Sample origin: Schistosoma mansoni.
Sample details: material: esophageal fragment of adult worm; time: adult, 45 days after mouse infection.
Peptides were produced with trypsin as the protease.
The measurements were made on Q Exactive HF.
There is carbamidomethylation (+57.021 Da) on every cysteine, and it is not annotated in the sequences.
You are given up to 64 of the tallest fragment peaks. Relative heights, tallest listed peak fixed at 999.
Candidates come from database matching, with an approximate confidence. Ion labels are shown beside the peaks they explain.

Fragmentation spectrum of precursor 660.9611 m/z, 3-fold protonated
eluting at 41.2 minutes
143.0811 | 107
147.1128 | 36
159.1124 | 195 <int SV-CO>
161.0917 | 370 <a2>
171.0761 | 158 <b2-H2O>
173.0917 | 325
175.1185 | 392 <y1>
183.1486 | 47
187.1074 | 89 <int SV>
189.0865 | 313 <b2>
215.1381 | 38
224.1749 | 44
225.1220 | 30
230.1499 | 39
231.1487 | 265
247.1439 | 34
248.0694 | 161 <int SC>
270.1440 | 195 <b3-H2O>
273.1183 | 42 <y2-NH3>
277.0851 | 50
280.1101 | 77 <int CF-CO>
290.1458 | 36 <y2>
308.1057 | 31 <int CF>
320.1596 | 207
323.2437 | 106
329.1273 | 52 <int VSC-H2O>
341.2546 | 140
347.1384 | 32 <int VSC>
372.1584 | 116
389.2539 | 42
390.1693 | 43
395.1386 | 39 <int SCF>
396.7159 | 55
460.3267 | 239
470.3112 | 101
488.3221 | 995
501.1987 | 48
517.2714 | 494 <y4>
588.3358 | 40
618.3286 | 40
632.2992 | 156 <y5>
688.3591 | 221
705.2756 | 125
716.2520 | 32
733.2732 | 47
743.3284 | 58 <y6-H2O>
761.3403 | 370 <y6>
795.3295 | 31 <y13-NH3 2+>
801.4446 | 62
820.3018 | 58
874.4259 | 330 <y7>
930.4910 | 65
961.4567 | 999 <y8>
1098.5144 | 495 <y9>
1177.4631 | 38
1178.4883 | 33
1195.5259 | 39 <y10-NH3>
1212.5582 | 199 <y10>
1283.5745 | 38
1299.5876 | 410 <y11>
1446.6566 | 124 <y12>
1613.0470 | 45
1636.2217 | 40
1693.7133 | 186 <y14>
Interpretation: TSVSCFSNHSIEDNIDR
Estimated confidence: high, 99%
Mods: only the fixed ones
Monoisotopic mass: 1979.8643 Da
Mass error: -1.4 ppm
Backbone bonds with an ion: 13 of 16
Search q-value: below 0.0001
Protein: Caprin-1 (G4VEP8)
Residues: 331-347
Neutral mass: 1979.861 Da
Order taken from the database: T1-S2, S4-C5, N14-I15
Further peaks fit a co-eluting peptide: ELM(ox)ELANDQLK, 2+, precursor 660.33. Ions: y1 at 147.1128 | b3 at 390.1693 | y6 at 688.3591 | y7 at 801.4446 | y8 at 930.4910